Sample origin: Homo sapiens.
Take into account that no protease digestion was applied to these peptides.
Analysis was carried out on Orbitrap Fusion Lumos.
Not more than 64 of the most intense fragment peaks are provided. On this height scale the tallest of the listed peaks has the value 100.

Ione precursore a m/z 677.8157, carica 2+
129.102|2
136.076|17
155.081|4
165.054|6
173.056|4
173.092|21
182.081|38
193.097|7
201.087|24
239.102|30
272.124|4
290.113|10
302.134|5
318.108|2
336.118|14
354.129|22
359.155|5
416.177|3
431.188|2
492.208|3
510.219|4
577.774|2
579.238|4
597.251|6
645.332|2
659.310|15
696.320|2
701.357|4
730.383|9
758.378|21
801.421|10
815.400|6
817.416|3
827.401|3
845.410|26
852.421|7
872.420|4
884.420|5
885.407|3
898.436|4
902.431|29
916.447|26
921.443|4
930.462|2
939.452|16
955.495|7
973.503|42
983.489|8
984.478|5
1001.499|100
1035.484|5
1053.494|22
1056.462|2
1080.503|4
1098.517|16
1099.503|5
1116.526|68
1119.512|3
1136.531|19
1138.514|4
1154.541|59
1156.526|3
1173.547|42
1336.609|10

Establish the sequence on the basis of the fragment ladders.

The precursor's neutral mass is 1353.617 Da, given m/z 677.8157 and charge 2+.

y series, read from the C-terminus, starting from water plus a proton (19.018):
y1 182.081: +163.063 = Y
y2 239.102: +57.021 = G
y3 354.129: +115.027 = D
y? 510.219: +156.090 = a gap that could be R, or G + V
y? 597.251: +87.032 = S
y? 696.320: +99.069 = V
y? 852.421: +156.101 = R
y? 939.452: +87.031 = S
y? 1053.494: +114.042 = N
y? 1154.541: +101.047 = T
Step from the last y ion to MH+: 200.08 = a gap that could be A + E

b series, read from the N-terminus, starting from a proton (1.007):
b2 201.087: +200.080 = a gap that could be A + E, or C + P
b3 302.134: +101.047 = T
b4 416.177: +114.043 = N
b6 659.310: +243.133 = a gap that could be D + K, or R + S
b7 758.378: +99.068 = V
b8 845.410: +87.032 = S
b9 902.431: +57.021 = G
b10 1001.499: +99.068 = V
b11 1116.526: +115.027 = D
b12 1173.547: +57.021 = G
Remaining mass between the last b ion and MH+ - H2O: 163.07 = Y

Reading, N- to C-terminus: [gap 200.080]TNSRVSGVDGY (unresolved stretches are given as masses).

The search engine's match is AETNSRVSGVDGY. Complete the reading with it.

200.080 Da is AE, whose residues add up to 200.080.
The peptide's calculated mass is 1353.616 Da.

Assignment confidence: 99%
Explained peaks: 136.076 [Y immonium]; 173.056 [internal DG]; 173.092 [a2]; 182.081 [y1]; 201.087 [b2]; 239.102 [y2]; 272.124 [internal GVD]; 302.134 [b3]; 336.118 [y3-H2O]; 354.129 [y3]; 359.155 [internal SGVD]; 416.177 [b4]; 492.208 [y5-H2O]; 510.219 [y5]; 577.774 [y11 2+]; 579.238 [y6-H2O]; 597.251 [y6]; 659.310 [b6]; 696.320 [y7]; 730.383 [a7]; 758.378 [b7]; 817.416 [a8]; 827.401 [b8-H2O]; 845.410 [b8]; 852.421 [y8]; 884.420 [b9-H2O]; 885.407 [b9-NH3]; 902.431 [b9]; 921.443 [y9-H2O]; 939.452 [y9]; 973.503 [a10]; 983.489 [b10-H2O]; 984.478 [b10-NH3]; 1001.499 [b10]; 1035.484 [y10-H2O]; 1053.494 [y10]; 1098.517 [b11-H2O]; 1099.503 [b11-NH3]; 1116.526 [b11]; 1136.531 [y11-H2O]; 1154.541 [y11]; 1156.526 [b12-NH3]; 1173.547 [b12]